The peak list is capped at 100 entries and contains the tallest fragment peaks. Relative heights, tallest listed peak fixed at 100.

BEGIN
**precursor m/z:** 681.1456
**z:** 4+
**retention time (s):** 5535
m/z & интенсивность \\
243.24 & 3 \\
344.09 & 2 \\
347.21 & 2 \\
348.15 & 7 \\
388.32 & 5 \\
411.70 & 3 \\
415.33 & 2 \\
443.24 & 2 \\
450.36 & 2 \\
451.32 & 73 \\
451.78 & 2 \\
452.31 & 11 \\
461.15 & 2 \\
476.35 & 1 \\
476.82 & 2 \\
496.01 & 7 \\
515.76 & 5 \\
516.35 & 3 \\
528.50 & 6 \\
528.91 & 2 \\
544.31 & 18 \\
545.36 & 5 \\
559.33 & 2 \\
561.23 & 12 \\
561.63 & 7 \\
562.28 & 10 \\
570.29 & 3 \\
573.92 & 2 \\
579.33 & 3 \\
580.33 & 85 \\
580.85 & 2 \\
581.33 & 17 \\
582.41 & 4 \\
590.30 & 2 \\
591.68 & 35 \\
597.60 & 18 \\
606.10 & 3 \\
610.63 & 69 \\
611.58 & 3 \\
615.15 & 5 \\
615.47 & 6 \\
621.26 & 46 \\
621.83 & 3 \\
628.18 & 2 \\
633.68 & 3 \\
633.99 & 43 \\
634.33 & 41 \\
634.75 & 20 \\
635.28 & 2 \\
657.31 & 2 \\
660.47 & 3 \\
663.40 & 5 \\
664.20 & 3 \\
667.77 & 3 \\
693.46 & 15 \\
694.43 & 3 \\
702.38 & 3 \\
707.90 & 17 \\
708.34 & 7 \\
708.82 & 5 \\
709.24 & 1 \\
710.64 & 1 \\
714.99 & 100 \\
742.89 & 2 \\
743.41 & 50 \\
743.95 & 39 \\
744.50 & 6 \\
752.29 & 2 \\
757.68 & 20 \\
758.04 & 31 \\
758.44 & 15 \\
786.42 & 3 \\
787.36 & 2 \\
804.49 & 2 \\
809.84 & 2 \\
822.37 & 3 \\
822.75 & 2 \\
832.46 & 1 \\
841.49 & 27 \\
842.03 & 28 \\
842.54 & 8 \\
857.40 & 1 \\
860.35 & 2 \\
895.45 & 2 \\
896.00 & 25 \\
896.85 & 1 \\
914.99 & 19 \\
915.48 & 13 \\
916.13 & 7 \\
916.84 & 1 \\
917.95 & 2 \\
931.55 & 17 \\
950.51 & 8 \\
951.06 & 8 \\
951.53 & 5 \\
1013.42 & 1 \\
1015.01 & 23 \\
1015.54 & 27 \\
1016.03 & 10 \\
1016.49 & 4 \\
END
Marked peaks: 451.32 y1 | 580.33 y2 | 693.46 y3 | 822.37 y4 | 634.33 b7++ | 707.90 b8++ | 743.41 b9++ | 841.49 b11++ | 914.99 b12++ | 950.51 b13++ | 1015.54 b14++ | 694.43 y3 iso1
Possible sequences:
* (tmtpro)-DK(tmtpro)VSTAGFAPVFAELEK(tmtpro) (near certain)
Modified residues: a TMTpro tag on the N-terminus, a TMTpro tag on K2 and a TMTpro tag on K17
Mass error: -1.4 ppm
Backbone bonds with an ion: 9 of 16
Protein match: Xylose isomerase-like TIM barrel domain-containing protein (KY5_6940, A0A291QK58)
Residues: 75-91
Species: Streptomyces formicae
Observed mass: 2720.553 Da

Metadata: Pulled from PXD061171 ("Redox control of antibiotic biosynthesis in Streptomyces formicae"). This one is from Streptomyces formicae. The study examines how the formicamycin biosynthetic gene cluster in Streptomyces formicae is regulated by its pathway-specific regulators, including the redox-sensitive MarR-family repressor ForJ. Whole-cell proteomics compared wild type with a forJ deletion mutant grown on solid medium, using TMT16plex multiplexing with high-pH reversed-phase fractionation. Conditions of this sample: material: whole-cell biomass; medium: SFM agar; time: 5 days growth. Enzyme: trypsin. These are CID spectra acquired on Orbitrap Eclipse. Fragment tolerance: 0.5 m/z.